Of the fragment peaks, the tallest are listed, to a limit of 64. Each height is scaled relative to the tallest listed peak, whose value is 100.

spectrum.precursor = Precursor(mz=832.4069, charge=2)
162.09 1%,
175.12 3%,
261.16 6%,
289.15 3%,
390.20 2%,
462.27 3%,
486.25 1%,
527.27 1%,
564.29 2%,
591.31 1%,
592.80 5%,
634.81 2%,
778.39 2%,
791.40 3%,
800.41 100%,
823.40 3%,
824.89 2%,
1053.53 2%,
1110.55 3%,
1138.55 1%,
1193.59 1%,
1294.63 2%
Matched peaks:
175.12 y1
261.16 a2
289.15 b2
390.20 b3
462.27 y4
527.27 y9-NH3++
564.29 y10++
591.31 y5
800.41 p-CH4SO++
823.40 p-H2O++
1053.53 y9-NH3
1110.55 y10-NH3
1138.55 b10-CH4SO
Possible sequences:
1. (+26.02)-VYTM(+15.99)GPPREELSSR | uncertain
Neutral mass: 1662.799 Da

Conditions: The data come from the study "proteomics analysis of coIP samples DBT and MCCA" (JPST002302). Taxon: Mus musculus. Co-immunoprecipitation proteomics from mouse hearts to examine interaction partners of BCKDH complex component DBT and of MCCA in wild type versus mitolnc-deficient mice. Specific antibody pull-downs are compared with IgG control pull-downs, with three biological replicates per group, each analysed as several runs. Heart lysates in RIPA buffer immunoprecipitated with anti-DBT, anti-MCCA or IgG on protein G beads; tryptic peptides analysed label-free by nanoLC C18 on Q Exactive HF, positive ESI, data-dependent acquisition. Conditions of this sample: treatment: anti-DBT antibody pull-down. Protease: trypsin. Fragmentation: HCD.